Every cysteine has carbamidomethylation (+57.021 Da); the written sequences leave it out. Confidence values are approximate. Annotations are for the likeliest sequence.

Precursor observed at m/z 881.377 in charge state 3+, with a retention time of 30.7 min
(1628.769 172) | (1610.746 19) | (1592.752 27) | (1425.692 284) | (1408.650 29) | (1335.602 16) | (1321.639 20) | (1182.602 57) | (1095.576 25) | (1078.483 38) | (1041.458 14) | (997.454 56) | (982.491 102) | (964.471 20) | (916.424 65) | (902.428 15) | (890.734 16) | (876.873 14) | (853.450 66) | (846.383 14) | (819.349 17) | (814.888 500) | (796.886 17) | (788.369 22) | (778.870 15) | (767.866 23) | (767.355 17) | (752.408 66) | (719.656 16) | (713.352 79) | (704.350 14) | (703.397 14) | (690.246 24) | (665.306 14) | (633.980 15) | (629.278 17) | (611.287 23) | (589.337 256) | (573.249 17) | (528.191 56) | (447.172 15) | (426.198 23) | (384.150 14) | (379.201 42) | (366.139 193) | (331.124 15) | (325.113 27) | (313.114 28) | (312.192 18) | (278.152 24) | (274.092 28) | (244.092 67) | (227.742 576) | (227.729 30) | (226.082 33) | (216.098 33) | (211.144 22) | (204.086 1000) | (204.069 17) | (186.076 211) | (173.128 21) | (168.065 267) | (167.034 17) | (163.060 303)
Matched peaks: 278.152 y(2), 379.201 y(3), 589.337 y(5), 752.408 y(6), 853.450 y(7), 982.491 y(8), 1095.576 y(9), 1182.602 y(10), 244.092 b(2), 331.124 b(3), 573.249 b(5), 964.471 y(8)-H2O, 226.082 b(2)-H2O, 313.114 b(3)-H2O, 426.198 b(4)-H2O, 819.349 b(7)-H2O, 216.098 a(2), 168.065 HexNAc-2H2O, 186.076 HexNAc-H2O, 204.086 HexNAc, 366.139 HexHexNAc, 528.191 Hex2HexNAc, 611.287 Y2+++, 665.306 Y3+++, 713.352 Y0++, 814.888 Y1++, 916.424 Y2++, 997.454 Y3++, 1078.483 Y4++, 1425.692 Y0, 1628.769 Y1, 211.144 int(PL), 312.192 int(PLT)
Rank 1: N(+1216.42)ESLETYPLTMK
Conf.: strong
Alternative assignments: none in contention
PTMs: an N-glycan of composition HexNAc2Hex5 on N1 | Explained intensity: 73% | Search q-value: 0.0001 | Measured neutral mass: 2641.109 Da

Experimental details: Digest: trypsin. Peptides were fragmented with HCD.